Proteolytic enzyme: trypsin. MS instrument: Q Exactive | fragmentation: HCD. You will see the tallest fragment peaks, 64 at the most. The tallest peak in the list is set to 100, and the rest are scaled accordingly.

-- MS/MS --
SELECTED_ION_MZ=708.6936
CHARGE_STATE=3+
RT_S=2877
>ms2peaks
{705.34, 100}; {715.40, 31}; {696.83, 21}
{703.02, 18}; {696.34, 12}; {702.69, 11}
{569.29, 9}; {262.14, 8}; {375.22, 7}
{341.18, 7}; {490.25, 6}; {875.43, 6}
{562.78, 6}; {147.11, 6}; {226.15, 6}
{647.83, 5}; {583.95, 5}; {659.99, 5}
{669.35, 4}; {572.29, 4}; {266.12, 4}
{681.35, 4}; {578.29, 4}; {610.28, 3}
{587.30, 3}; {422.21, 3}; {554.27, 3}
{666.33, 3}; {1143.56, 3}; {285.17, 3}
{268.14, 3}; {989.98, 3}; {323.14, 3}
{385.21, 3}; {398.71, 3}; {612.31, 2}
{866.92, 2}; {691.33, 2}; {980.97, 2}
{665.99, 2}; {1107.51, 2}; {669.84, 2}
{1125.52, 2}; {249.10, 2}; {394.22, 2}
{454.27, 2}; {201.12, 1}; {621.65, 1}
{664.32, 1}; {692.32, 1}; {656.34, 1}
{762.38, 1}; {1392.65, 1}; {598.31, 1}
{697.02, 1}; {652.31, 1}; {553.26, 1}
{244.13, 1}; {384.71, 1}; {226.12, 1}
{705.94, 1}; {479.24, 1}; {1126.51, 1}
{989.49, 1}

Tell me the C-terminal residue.
Lysine, written K.

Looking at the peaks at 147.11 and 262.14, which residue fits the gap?
The distance between the peaks is 115.03, which fits the residue mass of aspartate (D), 115.03.

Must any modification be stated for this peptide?
No.

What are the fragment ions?
147.11	y1
262.14	y2
375.22	y3
490.25	y4
715.40	y6
285.17	b2
398.71	b6^2
562.78	b9^2
612.31	b10^2
647.83	b11^2
705.34	b12^2
875.43	b15^2
989.49	b17^2
244.13	y2-H2O
268.14	b2-NH3
1107.51	b9-NH3
554.27	b9-NH3^2
1392.65	b12-NH3
696.34	b12-H2O^2
696.83	b12-NH3^2
866.92	b15-NH3^2
980.97	b17-NH3^2
702.69	prec-H2O^3
703.02	prec-NH3^3
226.15	internal-PK
341.18	internal-DPK
569.29	internal-PKDLD

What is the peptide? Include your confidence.
QRPREEQAEVADPKDLDK (high)

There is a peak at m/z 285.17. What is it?
The m/z 285.17 peak is b2, meaning the first 2 residues (QR), charge 1+.

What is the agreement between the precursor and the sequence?
Theoretical m/z = 708.6942, thus error = -0.8 ppm.

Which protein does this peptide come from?
Uncharacterized protein (NEMVEDRAFT_v1g93924, A7RUG0), residues 363 to 380 (other genes whose proteins hold it: 1).